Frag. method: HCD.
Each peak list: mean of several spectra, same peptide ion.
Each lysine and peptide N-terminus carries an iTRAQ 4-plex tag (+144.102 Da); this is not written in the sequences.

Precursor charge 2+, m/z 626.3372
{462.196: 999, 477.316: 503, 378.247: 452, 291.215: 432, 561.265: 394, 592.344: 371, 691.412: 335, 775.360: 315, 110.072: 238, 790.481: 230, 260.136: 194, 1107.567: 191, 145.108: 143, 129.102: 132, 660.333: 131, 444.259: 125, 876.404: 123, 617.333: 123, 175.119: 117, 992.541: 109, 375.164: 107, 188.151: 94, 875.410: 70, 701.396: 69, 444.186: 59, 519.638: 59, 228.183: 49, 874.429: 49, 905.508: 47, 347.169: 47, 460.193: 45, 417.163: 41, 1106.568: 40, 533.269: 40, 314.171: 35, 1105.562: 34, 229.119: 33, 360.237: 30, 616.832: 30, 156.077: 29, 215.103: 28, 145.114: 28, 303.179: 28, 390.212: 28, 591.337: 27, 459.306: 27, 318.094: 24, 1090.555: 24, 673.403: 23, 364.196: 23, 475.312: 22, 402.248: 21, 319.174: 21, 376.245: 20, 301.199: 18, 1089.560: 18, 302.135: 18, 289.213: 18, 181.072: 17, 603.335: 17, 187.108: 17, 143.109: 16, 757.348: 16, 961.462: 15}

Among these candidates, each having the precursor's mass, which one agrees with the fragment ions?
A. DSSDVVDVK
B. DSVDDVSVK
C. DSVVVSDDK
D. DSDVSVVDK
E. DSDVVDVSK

DSDVVDVSK, listed as E.

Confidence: secure
Ions assigned: 145.11 cleaved tag, 187.11 int. VS, 215.10 int. DV, 260.14 b1, 291.22 y1, 302.14 int. SDV, 314.17 int. DVV, 319.17 a2, 347.17 b2, 360.24 y2-18, 378.25 y2, 444.19 b3-18, 459.31 y3-18, 462.20 b3, 477.32 y3, 533.27 a4, 561.27 b4, 592.34 y4, 617.33 precursor-18^2+, 660.33 b5, 673.40 y5-18, 691.41 y5, 757.35 b6-18, 775.36 b6, 790.48 y6, 874.43 b7, 905.51 y7, 961.46 b8, 992.54 y8